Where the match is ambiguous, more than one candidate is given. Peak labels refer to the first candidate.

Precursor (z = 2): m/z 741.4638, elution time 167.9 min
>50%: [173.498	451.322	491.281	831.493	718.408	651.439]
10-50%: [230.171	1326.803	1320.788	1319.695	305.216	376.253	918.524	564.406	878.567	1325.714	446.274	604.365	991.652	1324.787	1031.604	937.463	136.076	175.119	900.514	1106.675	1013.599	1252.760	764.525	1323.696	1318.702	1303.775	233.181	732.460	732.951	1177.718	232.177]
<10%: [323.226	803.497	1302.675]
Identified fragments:
451.322: y1+ +K[+304.2071]
564.406: y2+ +I
651.439: y3+ +S
764.525: y4+ +I
878.567: y5+ +N
991.652: y6+ +L
491.281: b2+ +[+304.2071]-DA
604.365: b3+ +L
718.408: b4+ +N
831.493: b5+ +I
918.524: b6+ +S
1031.604: b7+ +I
900.514: b6-H2O+
1013.599: b7-H2O+
803.497: a5+
732.460: precursor-H2O++
732.951: precursor-NH3++
305.216: cleaved tag
Plausible peptides:
1) [+304.2071]-DALNISIK[+304.2071] (65%)
2) [+304.2071]-ADLNISIK[+304.2071] (30%)

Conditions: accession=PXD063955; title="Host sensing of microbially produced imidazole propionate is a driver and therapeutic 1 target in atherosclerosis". The sample was obtained from Mus musculus. Protease for the digest: trypsin. MS/MS on Orbitrap Fusion, fragmentation by HCD.